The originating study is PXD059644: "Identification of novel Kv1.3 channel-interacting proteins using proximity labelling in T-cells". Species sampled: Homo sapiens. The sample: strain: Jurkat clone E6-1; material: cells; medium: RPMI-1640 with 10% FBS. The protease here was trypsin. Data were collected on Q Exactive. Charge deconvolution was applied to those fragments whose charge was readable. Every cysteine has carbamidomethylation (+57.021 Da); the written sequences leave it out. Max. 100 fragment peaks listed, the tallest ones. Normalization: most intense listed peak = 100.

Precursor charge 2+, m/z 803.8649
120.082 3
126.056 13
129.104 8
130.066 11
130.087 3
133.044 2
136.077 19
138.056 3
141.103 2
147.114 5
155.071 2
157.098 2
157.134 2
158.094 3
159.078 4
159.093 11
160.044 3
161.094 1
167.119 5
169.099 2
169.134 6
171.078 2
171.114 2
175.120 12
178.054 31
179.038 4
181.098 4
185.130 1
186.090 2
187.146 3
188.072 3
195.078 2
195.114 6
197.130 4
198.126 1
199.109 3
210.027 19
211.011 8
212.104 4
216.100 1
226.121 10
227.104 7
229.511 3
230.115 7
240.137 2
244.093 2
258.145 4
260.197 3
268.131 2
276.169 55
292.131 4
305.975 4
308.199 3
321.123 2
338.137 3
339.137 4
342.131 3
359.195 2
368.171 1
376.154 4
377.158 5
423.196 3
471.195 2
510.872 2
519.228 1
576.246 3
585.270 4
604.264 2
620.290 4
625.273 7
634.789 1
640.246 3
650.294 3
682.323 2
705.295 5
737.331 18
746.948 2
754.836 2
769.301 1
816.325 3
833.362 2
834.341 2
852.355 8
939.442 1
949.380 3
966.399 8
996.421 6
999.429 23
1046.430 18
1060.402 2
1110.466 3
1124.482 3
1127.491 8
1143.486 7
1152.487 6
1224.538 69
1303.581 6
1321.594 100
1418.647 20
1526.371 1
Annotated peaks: 120.082 imm(F), 133.044 imm(C(cam)), 158.094 y1-NH3, 161.094 a2, 167.119 int. PP-CO, 171.078 b2-H2O, 175.120 y1, 195.114 int. PP, 198.126 int. PQ-CO, 226.121 int. PQ, 258.145 a3, 268.131 b3-H2O, 276.169 y2, 585.270 int. PPQFD, 604.264 y10-NH3^2, 650.294 y5, 682.323 int. PPPQFD, 737.331 y6, 834.341 y7-H2O, 852.355 y7, 999.429 y8, 1110.466 y9-NH3, 1127.491 y9, 1224.538 y10, 1303.581 y11-H2O, 1321.594 y11, 1418.647 y12
Interpretation: TSPPPQFDSCVDTR
Certainty: near certain
Formula: C67H103N19O25S
Monoisotopic mass: 1605.7093 Da
Explained intensity: 52%
Bond coverage: 10 of 13
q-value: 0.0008
Organism: Homo sapiens
Order not shown by the fragments: T1-S2, C10-D12